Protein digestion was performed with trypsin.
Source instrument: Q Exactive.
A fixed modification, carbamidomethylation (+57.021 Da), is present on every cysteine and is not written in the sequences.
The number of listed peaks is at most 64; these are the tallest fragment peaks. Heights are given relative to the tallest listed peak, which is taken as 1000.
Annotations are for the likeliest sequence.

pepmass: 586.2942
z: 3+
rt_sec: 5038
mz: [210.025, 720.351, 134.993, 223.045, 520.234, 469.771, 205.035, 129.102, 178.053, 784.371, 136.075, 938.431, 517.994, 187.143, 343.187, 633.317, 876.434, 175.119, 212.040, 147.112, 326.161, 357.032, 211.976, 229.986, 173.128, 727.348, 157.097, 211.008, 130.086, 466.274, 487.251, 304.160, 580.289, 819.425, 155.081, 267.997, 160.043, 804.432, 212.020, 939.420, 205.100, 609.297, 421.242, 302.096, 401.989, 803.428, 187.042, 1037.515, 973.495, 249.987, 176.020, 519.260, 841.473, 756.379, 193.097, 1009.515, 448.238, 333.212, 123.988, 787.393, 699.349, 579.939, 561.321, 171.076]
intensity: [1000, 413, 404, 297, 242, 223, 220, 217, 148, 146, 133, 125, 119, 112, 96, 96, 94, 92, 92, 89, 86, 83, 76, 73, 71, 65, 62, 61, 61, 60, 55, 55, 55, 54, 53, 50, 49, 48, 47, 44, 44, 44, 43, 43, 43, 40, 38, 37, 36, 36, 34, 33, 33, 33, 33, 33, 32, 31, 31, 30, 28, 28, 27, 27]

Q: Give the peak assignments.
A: 175.12 [y1 +R], 304.16 [y2 +E], 520.23 [y4 +SE], 633.32 [y5 +I], 720.35 [y6 +S], 819.43 [y7 +V], 876.43 [y8 +G], 973.50 [y9 +P], 487.25 [y9++], 580.29 [y11++ +EG], 343.19 [b2 +WR], 727.35 [b6], 784.37 [b7 +G], 1037.52 [b10 +PGV], 519.26 [b10++], 326.16 [b2-NH3], 756.38 [a7], 1009.52 [a10]

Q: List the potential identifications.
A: WRPGTEGPGVSISEER
Certainty: very high, 99%

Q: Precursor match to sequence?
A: The m/z should be 586.2919 in theory, so the error is +3.8 ppm.

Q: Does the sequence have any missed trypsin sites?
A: Missed sites: 0.

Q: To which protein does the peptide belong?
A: Probable ATP-dependent RNA helicase DHX35 (DHX35, Q9H5Z1, Homo sapiens), residues 11 to 26.